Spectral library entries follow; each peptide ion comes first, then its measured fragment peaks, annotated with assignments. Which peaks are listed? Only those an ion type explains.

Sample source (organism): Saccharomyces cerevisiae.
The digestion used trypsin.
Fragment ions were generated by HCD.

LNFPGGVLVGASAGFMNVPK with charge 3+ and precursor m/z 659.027
1. 120.081: 100 [imm. F]
2. 129.103: 45 [y(1)-H2O]
3. 147.114: 24 [y(1)]
4. 159.078: 19 [internal AS]
5. 200.141: 35 [a(2)]
6. 211.111: 15 [b(2)-NH3]
7. 212.105: 24 [internal PGG]
8. 226.157: 22 [y(2)-H2O]
9. 228.135: 73 [b(2)]
10. 244.168: 95 [y(2)]
11. 311.172: 35 [internal NVP]
12. 375.203: 18 [b(3)]
13. 424.257: 32 [internal PGGVL]
14. 523.323: 22 [internal PGGVLV]
15. 588.318: 32 [y(5)]
16. 668.344: 36 [b(7)-NH3]
17. 685.370: 49 [b(7)]
18. 792.407: 76 [y(7)]
19. 798.455: 40 [b(8)]
20. 863.450: 27 [y(8)]
21. 950.478: 32 [y(9)]
22. 1078.540: 34 [y(11)]
23. 1177.619: 17 [y(12)]
ID confidence: 99%

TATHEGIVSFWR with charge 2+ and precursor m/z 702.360
1. 110.072: 100 [imm. H]
2. 120.081: 59 [imm. F]
3. 155.082: 40 [b(2)-H2O]
4. 159.092: 40 [imm. W]
5. 173.092: 29 [b(2)]
6. 175.120: 62 [y(1)]
7. 565.797: 33 [y(9)^2]
8. 694.367: 32 [y(5)]
9. 864.477: 55 [y(7)]
10. 993.525: 69 [y(8)]
ID confidence: 99%

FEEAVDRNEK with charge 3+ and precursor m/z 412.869
1. 102.055: 13 [imm. E]
2. 120.081: 100 [imm. F]
3. 129.103: 15 [y(1)-H2O]
4. 130.087: 7 [y(1)-NH3]
5. 143.119: 8 [internal AV-CO]
6. 147.113: 11 [y(1)]
7. 171.114: 3 [internal AV]
8. 173.094: 4 [internal EA-CO]
9. 201.089: 3 [internal EA]
10. 249.125: 15 [a(2)]
11. 277.120: 6 [b(2)]
12. 312.122: 3 [internal EEA-H2O]
13. 330.130: 2 [internal EEA]
14. 380.708: 4 [y(6)^2]
15. 416.222: 7 [y(7)^2]
16. 471.739: 11 [y(8)-H2O^2]
17. 480.740: 8 [y(8)^2]
18. 536.259: 7 [y(9)-H2O^2]
19. 545.266: 6 [y(9)^2]
20. 546.300: 5 [y(4)]
21. 644.310: 4 [y(5)-NH3]
22. 661.329: 9 [y(5)]
23. 760.404: 7 [y(6)]
24. 814.398: 3 [y(7)-NH3]
25. 831.427: 9 [y(7)]
ID confidence: 99%

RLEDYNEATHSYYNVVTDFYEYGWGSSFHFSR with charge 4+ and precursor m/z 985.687
1. 110.072: 25 [imm. H]
2. 120.082: 53 [imm. F]
3. 136.076: 83 [imm. Y]
4. 159.092: 50 [imm. W]
5. 262.154: 8 [y(2)]
6. 293.114: 11 [internal YE]
7. 409.220: 16 [y(3)]
8. 462.723: 9 [y(8)^2]
9. 514.264: 19 [b(4)]
10. 546.291: 12 [y(4)]
11. 547.246: 9 [y(9)-NH3^2]
12. 555.763: 16 [y(9)^2]
13. 584.274: 17 [y(10)^2]
14. 658.795: 13 [b(11)^2]
15. 665.804: 12 [y(11)^2]
16. 685.986: 13 [b(17)^3]
17. 693.347: 9 [y(5)]
18. 730.342: 9 [y(12)^2]
19. 731.328: 15 [b(12)-H2O^2]
20. 740.334: 15 [b(12)^2]
21. 821.868: 11 [b(13)^2]
22. 867.420: 22 [y(7)]
23. 878.887: 71 [b(14)^2]
24. 906.439: 10 [y(8)-H2O]
25. 919.905: 10 [b(15)-NH3^2]
26. 920.424: 12 [b(7)]
27. 924.438: 61 [y(8)]
28. 928.420: 100 [b(15)^2]
29. 977.958: 29 [b(16)^2]
30. 1028.490: 12 [b(17)^2]
31. 1077.485: 12 [b(18)-NH3^2]
32. 1085.998: 53 [b(18)^2]
33. 1092.498: 19 [b(9)]
34. 1110.529: 31 [y(9)]
35. 1151.015: 10 [b(19)-NH3^2]
36. 1159.549: 16 [b(19)^2]
37. 1167.543: 60 [y(10)]
38. 1305.590: 16 [b(21)^2]
39. 1330.609: 31 [y(11)]
40. 1415.657: 10 [y(23)-H2O^2]
41. 1416.130: 18 [y(23)-NH3^2]
42. 1459.663: 22 [y(12)]
ID confidence: 90%